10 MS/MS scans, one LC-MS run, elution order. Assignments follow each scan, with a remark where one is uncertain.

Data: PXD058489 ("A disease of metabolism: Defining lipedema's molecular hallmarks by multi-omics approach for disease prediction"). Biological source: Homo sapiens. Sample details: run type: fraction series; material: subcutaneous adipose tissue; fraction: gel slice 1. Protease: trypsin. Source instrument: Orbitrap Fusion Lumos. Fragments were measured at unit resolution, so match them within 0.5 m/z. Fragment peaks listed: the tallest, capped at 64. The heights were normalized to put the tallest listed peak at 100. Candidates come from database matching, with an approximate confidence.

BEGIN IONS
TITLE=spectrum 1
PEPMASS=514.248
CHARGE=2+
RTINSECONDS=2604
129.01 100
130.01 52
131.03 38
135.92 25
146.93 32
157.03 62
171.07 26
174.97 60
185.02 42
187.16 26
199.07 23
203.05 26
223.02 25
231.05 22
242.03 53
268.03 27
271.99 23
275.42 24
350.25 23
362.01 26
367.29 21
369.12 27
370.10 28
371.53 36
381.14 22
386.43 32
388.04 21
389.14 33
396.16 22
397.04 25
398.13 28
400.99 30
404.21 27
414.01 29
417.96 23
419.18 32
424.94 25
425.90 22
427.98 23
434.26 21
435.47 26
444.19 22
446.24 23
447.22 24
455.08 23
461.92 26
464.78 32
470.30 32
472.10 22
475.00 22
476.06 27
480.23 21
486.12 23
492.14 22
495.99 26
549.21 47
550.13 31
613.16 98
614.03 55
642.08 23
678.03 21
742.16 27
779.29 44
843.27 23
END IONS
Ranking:
1) SPTEPM(+15.99)PPR (secure)
Modifications: oxidation on M6
Share of listed intensity explained: 23%
Cleavages seen: 6 of 8
Organism: Homo sapiens
Measured neutral mass: 1026.481 Da
Matched peaks:
174.97: y1
271.99: y2
369.12: y3
613.16: y5
742.16: y6
371.53: y6^2+
843.27: y7
185.02: b2
268.03: b3-18
397.04: b4-18
157.03: a2

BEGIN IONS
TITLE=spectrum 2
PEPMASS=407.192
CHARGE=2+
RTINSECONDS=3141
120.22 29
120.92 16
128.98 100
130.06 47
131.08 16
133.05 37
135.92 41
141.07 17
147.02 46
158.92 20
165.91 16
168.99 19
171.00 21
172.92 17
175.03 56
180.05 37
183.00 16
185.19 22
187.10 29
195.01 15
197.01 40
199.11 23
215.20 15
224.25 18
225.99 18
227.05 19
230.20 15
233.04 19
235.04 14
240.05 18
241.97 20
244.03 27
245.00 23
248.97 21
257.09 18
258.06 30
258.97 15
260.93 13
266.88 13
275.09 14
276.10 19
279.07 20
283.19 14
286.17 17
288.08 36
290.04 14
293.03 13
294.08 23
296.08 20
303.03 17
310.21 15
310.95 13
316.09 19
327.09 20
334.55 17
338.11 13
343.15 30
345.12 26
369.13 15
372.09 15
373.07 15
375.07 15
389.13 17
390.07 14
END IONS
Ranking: no reliable match
Measured neutral mass: 812.369 Da

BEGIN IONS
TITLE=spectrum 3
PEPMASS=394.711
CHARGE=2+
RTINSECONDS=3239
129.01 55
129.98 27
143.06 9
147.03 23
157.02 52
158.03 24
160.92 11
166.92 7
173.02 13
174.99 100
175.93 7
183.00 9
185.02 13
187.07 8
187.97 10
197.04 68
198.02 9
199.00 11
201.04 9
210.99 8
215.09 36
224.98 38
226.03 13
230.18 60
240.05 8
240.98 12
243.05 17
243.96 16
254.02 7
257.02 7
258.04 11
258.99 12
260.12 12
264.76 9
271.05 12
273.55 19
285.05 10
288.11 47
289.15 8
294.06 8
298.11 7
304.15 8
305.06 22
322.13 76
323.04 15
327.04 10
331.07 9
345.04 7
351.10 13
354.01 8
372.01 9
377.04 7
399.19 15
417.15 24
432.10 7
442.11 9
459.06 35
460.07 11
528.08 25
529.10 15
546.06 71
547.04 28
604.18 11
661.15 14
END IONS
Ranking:
1) EISSQPK (favoured)
2) EAESKPK (outside chance)
Another sequence also explains some of the peaks.
Measured neutral mass: 787.407 Da
Matched peaks (first sequence):
147.03: y1
372.01: y3
459.06: y4
230.18: y4^2+
546.06: y5
243.05: b2
417.15: b4
129.01: y1-18
354.01: y3-18
224.98: b2-18
215.09: a2
528.08: b5-17 or y5-18
460.07: y4 isotope
547.04: y5 isotope

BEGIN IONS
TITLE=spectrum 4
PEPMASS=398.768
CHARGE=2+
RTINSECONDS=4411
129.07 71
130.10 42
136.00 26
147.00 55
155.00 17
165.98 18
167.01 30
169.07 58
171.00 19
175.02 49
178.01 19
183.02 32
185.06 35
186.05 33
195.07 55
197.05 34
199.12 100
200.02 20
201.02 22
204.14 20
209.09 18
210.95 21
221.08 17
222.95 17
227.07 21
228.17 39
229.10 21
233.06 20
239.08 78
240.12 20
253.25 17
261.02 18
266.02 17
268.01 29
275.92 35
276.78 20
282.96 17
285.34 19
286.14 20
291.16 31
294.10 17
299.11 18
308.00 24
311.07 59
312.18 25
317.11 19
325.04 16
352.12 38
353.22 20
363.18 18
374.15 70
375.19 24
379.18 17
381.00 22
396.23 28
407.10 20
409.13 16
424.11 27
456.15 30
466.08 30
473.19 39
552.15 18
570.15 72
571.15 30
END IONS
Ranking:
1) ILPVGGIK (favoured)
Measured neutral mass: 795.521 Da
Matched peaks:
147.00: y1
317.11: y3
374.15: y4
473.19: y5
570.15: y6
227.07: b2
129.07: y1-18
299.11: y3-18
209.09: b2-18
199.12: a2
375.19: y4 isotope
571.15: y6 isotope

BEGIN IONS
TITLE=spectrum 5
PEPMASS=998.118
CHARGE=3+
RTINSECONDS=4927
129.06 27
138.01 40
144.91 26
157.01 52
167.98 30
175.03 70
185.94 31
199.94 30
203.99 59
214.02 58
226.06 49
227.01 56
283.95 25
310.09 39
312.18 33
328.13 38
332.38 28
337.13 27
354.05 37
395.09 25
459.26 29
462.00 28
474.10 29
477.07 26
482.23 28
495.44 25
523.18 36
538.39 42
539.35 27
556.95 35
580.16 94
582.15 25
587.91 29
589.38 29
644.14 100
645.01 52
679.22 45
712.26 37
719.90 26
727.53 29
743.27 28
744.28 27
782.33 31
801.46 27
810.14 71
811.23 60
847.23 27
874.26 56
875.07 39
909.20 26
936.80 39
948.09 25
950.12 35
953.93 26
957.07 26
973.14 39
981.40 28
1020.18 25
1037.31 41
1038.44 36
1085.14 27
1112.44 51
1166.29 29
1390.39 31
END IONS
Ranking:
1) SGSSGPETFNVGSM(+15.99)PSPQQQVMVGQM(+15.99)HR (probable)
Modifications: oxidation on M14 and oxidation on M26
Share of listed intensity explained: 27%
Cleavages seen: 10 of 27
Organism: Homo sapiens
Measured neutral mass: 2991.332 Da
Matched peaks:
175.03: y1
312.18: y2
459.26: y3
644.14: y5
743.27: y6
874.26: y7
973.14: y8
679.22: y11^2+
936.80: y16^2+
950.12: y26^3+
144.91: b2
203.99: a3
645.01: y5 isotope
875.07: y7 isotope

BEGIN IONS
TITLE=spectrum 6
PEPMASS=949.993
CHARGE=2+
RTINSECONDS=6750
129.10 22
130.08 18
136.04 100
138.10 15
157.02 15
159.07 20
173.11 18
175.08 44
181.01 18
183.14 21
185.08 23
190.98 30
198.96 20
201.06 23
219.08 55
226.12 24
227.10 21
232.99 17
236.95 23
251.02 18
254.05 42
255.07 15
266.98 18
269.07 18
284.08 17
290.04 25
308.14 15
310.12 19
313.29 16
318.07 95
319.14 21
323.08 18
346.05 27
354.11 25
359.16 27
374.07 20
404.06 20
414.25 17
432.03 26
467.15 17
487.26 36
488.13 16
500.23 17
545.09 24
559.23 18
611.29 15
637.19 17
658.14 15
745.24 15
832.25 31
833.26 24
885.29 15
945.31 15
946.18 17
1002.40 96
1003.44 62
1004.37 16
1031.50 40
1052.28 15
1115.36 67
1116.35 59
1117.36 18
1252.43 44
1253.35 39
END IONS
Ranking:
1) M(+15.99)AVISEHLGLSWAELAR (secure)
Modifications: oxidation on M1
Share of listed intensity explained: 45%
Cleavages seen: 11 of 16
Organism: Homo sapiens
Measured neutral mass: 1897.971 Da
Matched peaks:
175.08: y1
359.16: y3
559.23: y5
745.24: y6
832.25: y7
945.31: y8
1002.40: y9
1115.36: y10
1252.43: y11
219.08: b2
318.07: b3
157.02: y1-18
201.06: b2-18
500.23: b5-18
190.98: a2
290.04: a3
159.07: imm W
1003.44: y9 isotope
1116.35: y10 isotope
1253.35: y11 isotope

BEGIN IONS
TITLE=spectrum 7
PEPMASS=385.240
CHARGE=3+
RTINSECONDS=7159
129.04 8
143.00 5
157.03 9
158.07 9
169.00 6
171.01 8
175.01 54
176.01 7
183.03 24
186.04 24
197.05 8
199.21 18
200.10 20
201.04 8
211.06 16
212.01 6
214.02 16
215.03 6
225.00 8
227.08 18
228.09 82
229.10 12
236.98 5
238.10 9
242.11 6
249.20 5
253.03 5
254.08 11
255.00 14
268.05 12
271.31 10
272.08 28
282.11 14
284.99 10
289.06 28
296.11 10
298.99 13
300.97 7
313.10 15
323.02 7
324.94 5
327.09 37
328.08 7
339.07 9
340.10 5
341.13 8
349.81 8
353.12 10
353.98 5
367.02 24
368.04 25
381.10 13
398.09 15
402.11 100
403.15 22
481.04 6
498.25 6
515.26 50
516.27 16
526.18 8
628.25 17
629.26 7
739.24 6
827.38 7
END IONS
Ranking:
1) QVGLKKPVER (probable)
Modifications: none
Share of listed intensity explained: 29%
Cleavages seen: 6 of 9
Organism: Homo sapiens
Measured neutral mass: 1152.698 Da
Matched peaks:
175.01: y1
403.15: y3
628.25: y5
228.09: b2
284.99: b3
398.09: b4
526.18: b5
157.03: y1-18
211.06: b2-17
268.05: b3-17
381.10: b4-17
200.10: a2
629.26: y5 isotope

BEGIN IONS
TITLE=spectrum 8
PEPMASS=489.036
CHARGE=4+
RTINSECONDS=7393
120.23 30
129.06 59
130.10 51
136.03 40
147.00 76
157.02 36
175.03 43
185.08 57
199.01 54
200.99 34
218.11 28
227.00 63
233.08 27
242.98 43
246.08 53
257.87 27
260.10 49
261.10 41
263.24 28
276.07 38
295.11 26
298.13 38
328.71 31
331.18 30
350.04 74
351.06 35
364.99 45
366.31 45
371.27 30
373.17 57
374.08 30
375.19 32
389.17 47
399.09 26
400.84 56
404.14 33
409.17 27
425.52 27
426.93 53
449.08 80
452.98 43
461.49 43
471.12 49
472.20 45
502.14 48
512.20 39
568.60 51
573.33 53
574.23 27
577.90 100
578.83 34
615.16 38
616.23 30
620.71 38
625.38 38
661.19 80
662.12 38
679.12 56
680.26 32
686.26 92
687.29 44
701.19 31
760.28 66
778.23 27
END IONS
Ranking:
1) KKDGALHM(+15.99)IGSLAEILLK (secure)
Modifications: oxidation on M8
Share of listed intensity explained: 18%
Cleavages seen: 6 of 17
Organism: Homo sapiens
Measured neutral mass: 1952.115 Da
Matched peaks:
147.00: y1
260.10: y2
373.17: y3
615.16: y5
686.26: y6
577.90: b11^2+
129.06: b2^2+ or y1-18
687.29: y6 isotope

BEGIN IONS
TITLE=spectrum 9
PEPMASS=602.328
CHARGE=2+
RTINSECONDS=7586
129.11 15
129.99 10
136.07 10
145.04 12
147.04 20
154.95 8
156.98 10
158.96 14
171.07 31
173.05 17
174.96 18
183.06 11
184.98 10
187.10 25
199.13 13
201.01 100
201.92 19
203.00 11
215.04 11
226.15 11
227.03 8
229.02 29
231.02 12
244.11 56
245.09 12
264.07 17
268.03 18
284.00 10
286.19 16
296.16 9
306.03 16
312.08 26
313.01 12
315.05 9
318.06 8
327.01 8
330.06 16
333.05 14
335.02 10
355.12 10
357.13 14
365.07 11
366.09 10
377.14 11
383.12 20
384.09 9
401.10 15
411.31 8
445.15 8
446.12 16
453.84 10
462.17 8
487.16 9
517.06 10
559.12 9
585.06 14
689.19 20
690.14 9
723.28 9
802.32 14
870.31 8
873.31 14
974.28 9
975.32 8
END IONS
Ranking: none found
Measured neutral mass: 1202.641 Da

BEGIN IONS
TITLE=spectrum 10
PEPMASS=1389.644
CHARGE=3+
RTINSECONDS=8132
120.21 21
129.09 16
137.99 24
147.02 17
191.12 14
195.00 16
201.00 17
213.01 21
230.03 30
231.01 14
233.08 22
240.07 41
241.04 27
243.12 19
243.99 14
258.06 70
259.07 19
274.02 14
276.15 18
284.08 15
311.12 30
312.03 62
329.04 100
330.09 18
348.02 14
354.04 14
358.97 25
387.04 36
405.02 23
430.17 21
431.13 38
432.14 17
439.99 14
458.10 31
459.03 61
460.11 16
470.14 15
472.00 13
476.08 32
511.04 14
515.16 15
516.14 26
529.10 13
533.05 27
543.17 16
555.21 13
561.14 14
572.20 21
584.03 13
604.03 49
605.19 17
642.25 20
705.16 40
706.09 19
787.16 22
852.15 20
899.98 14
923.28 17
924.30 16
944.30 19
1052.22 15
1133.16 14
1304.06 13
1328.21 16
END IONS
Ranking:
1) QEAFLENEDLGNSLGSAEALLQKHEDFEEAFTAQEEK (probable)
Modifications: none
Share of listed intensity explained: 50%
Cleavages seen: 12 of 36
Organism: Homo sapiens
Measured neutral mass: 4165.910 Da
Matched peaks:
147.02: y1
276.15: y2
405.02: y3
533.05: y4
604.03: y5
705.16: y6
852.15: y7
923.28: y8
1052.22: y9
258.06: b2
329.04: b3
476.08: b4
387.04: y3-18
312.03: b3-17
458.10: b4-18
459.03: b4-17
572.20: b5-17
230.03: a2
561.14: a5
1304.06: y23^2+ or y35^3+
460.11: b4-17 isotope
605.19: y5 isotope
706.09: y6 isotope